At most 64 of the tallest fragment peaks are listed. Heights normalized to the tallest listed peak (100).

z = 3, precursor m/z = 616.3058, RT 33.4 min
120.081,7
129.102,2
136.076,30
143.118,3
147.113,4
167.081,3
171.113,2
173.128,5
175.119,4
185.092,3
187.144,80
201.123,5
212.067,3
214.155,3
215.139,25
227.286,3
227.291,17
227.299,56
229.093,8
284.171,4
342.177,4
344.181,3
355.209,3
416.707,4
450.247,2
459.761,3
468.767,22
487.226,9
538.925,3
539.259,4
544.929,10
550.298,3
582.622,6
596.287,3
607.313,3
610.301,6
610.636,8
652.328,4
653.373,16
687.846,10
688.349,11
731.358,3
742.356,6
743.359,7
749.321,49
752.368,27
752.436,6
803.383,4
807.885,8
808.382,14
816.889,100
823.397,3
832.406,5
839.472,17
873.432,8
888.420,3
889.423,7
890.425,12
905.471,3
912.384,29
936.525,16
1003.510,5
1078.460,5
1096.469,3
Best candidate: TLEEAIRSDTSGHFQR
Est. probability: 99%
Modified residues: none; Observed mass: 1845.896 Da
Explained peaks: 120.081 = imm. F, 175.119 = y1, 187.144 = a2, 215.139 = b2, 344.181 = b3, 416.707 = y7²⁺, 450.247 = y3, 544.929 = y14³⁺, 582.622 = y15³⁺, 610.301 = precursor-H2O³⁺, 610.636 = precursor-NH3³⁺, 652.328 = y11²⁺, 687.846 = y12²⁺, 688.349 = y12²⁺ isotope, 731.358 = y6, 743.359 = y13-H2O²⁺, 752.368 = y13²⁺, 807.885 = y14-H2O²⁺, 808.382 = y14-NH3²⁺, 816.889 = y14²⁺, 832.406 = y7, 873.432 = y15²⁺

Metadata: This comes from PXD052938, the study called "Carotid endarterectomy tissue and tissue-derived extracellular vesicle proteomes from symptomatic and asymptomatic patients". Sampled organism(s): Homo sapiens. Protease: trypsin. Fragmentation by HCD; spectra measured on Orbitrap Exploris 480.